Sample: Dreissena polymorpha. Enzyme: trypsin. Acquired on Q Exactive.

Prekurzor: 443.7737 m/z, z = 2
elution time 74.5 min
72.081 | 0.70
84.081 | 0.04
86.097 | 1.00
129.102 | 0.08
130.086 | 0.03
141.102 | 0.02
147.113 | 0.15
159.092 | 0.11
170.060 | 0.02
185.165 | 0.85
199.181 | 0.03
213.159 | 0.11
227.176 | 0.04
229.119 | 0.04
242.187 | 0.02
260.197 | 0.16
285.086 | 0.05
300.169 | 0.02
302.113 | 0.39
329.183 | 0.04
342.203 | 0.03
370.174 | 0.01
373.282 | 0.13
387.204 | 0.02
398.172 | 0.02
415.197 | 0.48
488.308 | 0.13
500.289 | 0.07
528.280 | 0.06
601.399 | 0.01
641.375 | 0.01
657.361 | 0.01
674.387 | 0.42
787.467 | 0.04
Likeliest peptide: VIWDLIK
ID confidence: near certain
Mods: none
Theoretical neutral mass: 885.5324 Da
Intensity explained: 96%
Bond coverage: 6 of 6
From protein: Isocitrate dehydrogenase [NADP] (DPMN_100112, A0A9D4R7W7)
Residues: 9-15
Precursor neutral mass: 885.533 Da
Order not fixed by the main ion series: none
Peak assignments: 147.113 y1+, 260.197 y2+, 373.282 y3+, 488.308 y4+, 674.387 y5+, 787.467 y6+, 213.159 b2+, 129.102 y1-H2O+, 130.086 y1-NH3+, 242.187 y2-H2O+, 657.361 y5-NH3+, 329.183 y5-NH3++, 185.165 a2+, 199.181 int LI-CO, 227.176 int LI, 229.119 int DL, 300.169 int IW, 302.113 int WD, 342.203 int DLI, 415.197 int IWD, 528.280 int IWDL, 72.081 immonium V, 84.081 immonium K-NH3, 86.097 immonium L/I, 159.092 immonium W